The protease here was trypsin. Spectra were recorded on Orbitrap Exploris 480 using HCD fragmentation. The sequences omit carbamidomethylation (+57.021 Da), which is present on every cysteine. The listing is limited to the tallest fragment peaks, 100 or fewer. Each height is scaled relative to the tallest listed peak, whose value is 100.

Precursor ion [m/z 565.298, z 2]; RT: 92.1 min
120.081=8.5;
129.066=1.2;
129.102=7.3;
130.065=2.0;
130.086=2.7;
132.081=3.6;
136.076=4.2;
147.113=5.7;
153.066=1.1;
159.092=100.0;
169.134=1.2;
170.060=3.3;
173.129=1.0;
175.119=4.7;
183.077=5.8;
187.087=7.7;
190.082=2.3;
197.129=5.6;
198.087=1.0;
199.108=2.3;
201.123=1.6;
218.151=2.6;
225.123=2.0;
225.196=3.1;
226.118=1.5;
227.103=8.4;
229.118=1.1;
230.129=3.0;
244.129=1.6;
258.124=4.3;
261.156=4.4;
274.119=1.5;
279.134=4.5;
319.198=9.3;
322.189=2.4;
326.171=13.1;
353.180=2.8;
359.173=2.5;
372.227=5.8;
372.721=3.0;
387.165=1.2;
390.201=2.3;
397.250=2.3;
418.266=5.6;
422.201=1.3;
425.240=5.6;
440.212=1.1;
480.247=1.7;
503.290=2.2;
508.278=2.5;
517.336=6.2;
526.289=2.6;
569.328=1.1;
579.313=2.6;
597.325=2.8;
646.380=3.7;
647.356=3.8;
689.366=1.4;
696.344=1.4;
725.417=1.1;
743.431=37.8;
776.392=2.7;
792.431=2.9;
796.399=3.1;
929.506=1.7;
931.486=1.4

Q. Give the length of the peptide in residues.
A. A total of 10 residues.

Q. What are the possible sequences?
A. {"(ac)-SAWPEVVTAK": "99%"}

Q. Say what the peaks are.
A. y1-H2O 129.102, y1-NH3 130.086, y1 147.113, immonium W 159.092, b2-H2O 183.077, internal PE-CO 199.108, y2-NH3 201.123, y2 218.151, internal PE 227.103, internal EV 229.118, internal AW-CO 230.129, internal AW 258.124, y3 319.198, internal PEV 326.171, a3 359.173, b3 387.165, y4 418.266, internal PEVV 425.240, y5 517.336, internal PEVVT 526.289, internal PEVVTA 597.325, y6 646.380, y7-H2O 725.417, y7 743.431, y8 929.506

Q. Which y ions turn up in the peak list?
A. y1, y2, y3, y4, y5, y6, y7 and y8.